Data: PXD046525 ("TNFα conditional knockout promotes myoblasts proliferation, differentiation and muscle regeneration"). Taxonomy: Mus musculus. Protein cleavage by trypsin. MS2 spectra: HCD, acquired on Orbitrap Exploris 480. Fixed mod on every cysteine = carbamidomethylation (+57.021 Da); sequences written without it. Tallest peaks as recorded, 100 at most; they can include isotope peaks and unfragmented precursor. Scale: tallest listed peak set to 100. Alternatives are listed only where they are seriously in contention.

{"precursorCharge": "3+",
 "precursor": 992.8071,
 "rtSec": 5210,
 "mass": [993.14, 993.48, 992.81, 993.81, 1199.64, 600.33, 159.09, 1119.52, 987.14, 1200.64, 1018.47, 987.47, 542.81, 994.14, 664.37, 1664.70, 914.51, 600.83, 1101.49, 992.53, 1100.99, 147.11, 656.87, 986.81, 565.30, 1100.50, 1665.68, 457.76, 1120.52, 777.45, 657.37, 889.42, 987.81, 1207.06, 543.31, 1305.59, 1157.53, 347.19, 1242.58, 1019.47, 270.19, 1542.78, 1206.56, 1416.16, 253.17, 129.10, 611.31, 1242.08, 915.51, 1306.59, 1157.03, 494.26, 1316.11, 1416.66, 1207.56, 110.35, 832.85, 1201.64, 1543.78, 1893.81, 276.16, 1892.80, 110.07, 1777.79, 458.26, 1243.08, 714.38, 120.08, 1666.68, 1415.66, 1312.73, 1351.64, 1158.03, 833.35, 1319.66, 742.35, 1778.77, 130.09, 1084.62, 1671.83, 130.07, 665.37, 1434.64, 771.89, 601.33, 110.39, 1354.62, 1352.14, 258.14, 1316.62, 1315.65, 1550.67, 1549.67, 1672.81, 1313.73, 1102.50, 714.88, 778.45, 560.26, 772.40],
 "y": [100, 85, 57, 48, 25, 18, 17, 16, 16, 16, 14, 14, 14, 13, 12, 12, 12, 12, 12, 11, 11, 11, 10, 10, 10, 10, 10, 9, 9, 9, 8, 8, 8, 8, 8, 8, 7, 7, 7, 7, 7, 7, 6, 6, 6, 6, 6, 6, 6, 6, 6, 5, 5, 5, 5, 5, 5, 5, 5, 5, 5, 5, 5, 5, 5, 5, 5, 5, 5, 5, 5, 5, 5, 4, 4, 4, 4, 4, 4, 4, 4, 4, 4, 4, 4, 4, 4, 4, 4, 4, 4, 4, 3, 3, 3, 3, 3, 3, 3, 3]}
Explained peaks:
993.14	prec+++ M+1
993.48	prec+++ M+2
992.81	prec+++
993.81	prec+++ M+3
1199.64	y11
600.33	y11++
159.09	imm. W
1119.52	b9
987.14	prec-H2O+++ M+1
1200.64	y11 M+1
1018.47	b8
987.47	prec-H2O+++ M+2
542.81	y10++
664.37	y6
1664.70	b13
914.51	y8
600.83	y11++ M+1
1101.49	b18++ M+2
1100.99	b18++ M+1
147.11	y1
656.87	y12++
986.81	prec-H2O+++
565.30	y5
1100.50	b18++
457.76	y8++
1120.52	b9 M+1
777.45	y7
657.37	y12++ M+1
889.42	b7
987.81	prec-H2O+++ M+3
1207.06	b20++ M+1
543.31	y10++ M+1
1305.59	b10
1157.53	b19++ M+1
347.19	y3
1242.58	b21++ M+1
1019.47	b8 M+1
270.19	b2
1542.78	y14
1206.56	b20++
1416.16	b24++ M+1
253.17	b2-NH3
129.10	y1-H2O
611.31	b5
1242.08	b21++
915.51	y8 M+1
1306.59	b10 M+1
1157.03	b19++
494.26	y4
1416.66	b24++ M+2
1207.56	b20++ M+2
832.85	b13++
1201.64	y11 M+2
1543.78	y14 M+1
1893.81	b15 M+1
276.16	y2
1892.80	b15
110.07	imm. H
1777.79	b14
458.26	y8++ M+1
1243.08	b21++ M+2
714.38	y13++
120.08	imm. F
1415.66	b24++
1312.73	y12
1158.03	b19++ M+2
833.35	b13++ M+1
742.35	b6
130.09	y1-NH3
1084.62	y10
1671.83	y15
665.37	y6 M+1
1434.64	b11
771.89	y14++
601.33	y11++ M+2
258.14	y2-H2O
1550.67	b12 M+1
1549.67	b12
1313.73	y12 M+1
714.88	y13++ M+1
778.45	y7 M+1
560.26	b9++
772.40	y14++ M+1
Peptide call: LRPEDMFETWEDDLN[+0.9840]GIHIVAFAEK [very high, 99%]
Elemental formula: C134H198N32O43S
Calculated mass: 2975.4011 Da
Error: -0.6 ppm
Protein match: Calsequestrin-2 (Casq2, O09161)
Residues: 252-276
Protein's organism: Mus musculus
Precursor neutral mass: 2975.399 Da